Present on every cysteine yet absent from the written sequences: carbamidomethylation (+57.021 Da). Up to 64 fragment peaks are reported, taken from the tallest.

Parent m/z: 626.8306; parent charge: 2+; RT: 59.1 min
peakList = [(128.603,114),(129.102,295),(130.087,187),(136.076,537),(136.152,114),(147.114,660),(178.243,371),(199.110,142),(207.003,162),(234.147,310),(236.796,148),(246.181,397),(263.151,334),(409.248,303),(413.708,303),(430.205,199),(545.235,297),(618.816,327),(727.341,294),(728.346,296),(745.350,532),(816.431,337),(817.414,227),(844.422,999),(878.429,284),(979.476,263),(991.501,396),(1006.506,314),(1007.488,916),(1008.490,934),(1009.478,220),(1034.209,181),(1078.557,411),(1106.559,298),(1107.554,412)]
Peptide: RTGDDVTVYVK (99%)
Chemical formula: C54H89N15O19 | Precursor mass error: +0.6 ppm | Matched intensity: 63% | Backbone bonds with an ion: 6 of 10 | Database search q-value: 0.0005 | Source protein: TransThyretin-Related family domain (CELE_F17E9.4, O61522) | Measured neutral mass: 1251.647 Da | Order not fixed by the main ion series: R1-D4, V6-T7
Fragment assignments: 129.102 [y(1)-H2O+], 130.087 [y(1)-NH3+], 136.076 [immonium Y], 147.114 [y(1)+], 246.181 [y(2)+], 409.248 [y(3)+], 413.708 [b(8)-H2O++], 430.205 [b(4)+], 545.235 [b(5)+], 727.341 [b(7)-H2O+], 745.350 [b(7)+], 816.431 [a(8)+], 844.422 [b(8)+], 1007.488 [b(9)+], 1008.490 [b(9)+ M+1], 1078.557 [y(10)-H2O+], 1106.559 [b(10)+]

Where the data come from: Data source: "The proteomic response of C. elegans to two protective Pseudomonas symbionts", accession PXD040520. The sample under study is from Caenorhabditis elegans. Recorded for this sample: material: whole body; genotype: wild type; treatment: Pseudomonas lurida MYb11; time: 12 h post L4 (young adult); medium: peptone-free medium plates. Proteolytic enzyme: trypsin. Fragment spectra were generated by HCD and measured on Orbitrap Fusion Lumos.